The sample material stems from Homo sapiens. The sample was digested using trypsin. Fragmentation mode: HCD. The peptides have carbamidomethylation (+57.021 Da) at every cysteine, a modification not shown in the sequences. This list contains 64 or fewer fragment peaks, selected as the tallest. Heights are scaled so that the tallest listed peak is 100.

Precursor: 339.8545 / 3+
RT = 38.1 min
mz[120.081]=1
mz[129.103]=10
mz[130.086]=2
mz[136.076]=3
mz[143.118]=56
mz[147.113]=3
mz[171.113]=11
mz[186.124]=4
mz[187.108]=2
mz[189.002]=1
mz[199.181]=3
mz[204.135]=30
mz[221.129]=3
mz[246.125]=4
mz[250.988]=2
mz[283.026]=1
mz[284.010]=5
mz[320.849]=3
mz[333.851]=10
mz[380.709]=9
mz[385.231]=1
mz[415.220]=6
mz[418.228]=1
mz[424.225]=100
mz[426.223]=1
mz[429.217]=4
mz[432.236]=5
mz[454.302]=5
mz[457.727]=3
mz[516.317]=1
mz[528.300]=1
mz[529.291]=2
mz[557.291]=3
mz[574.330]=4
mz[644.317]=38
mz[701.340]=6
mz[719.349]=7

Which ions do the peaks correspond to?
147.113 [y1], 204.135 [y2], 418.228 [y4], 574.330 [y5], 380.709 [y6 2+], 424.225 [y7 2+], 320.849 [y8 3+], 171.113 [b2], 129.103 [y1-H2O], 130.086 [y1-NH3], 186.124 [y2-H2O], 187.108 [y2-NH3], 415.220 [y7-H2O 2+], 143.118 [a2], 333.851 [p-H2O 3+], 529.291 [int SWRV]

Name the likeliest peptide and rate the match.
GLSWRVDGK
P(correct): 99%
Lower-ranked matches: none found